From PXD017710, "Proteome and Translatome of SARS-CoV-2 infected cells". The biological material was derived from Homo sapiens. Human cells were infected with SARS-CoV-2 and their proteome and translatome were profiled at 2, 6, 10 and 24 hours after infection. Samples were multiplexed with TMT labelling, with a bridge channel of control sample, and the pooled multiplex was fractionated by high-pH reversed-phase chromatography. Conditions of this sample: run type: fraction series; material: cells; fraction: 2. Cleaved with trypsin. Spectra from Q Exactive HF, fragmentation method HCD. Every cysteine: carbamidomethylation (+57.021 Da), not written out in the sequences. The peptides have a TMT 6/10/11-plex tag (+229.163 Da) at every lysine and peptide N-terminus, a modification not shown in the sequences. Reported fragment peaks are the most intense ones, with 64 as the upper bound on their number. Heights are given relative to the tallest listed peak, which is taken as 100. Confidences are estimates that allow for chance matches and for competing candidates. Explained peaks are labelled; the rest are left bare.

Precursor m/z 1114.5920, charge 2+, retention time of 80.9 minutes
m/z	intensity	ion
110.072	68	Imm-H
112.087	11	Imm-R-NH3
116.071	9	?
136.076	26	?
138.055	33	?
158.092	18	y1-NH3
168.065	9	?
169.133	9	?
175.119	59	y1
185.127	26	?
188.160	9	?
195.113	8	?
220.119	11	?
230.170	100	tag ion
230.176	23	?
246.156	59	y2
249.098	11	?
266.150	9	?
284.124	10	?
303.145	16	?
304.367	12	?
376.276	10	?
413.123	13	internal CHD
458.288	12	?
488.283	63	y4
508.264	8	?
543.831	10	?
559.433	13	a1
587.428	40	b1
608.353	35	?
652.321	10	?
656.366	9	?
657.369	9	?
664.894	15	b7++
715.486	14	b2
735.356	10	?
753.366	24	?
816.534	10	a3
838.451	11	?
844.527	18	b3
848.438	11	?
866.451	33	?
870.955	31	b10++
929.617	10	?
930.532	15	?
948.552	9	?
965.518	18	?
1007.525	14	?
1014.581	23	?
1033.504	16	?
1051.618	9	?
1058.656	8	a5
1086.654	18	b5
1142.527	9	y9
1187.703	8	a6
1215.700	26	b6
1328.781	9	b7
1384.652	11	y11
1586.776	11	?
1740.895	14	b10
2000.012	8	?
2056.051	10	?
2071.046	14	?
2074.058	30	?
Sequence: KQELEEICHDLEAR
Certainty: 99%
Runners-up: -
Modifications: only the fixed ones; Formula: C89[13C]8H160N24[15N]2O31S; Monoisotopic mass: 2227.1673 Da; Share of listed intensity explained: 51%; Bond coverage: 9 of 13; From protein: Myosin-9 (MYH9, P35579); Location: 910-923; Organism: Homo sapiens; Neutral mass: 2227.169 Da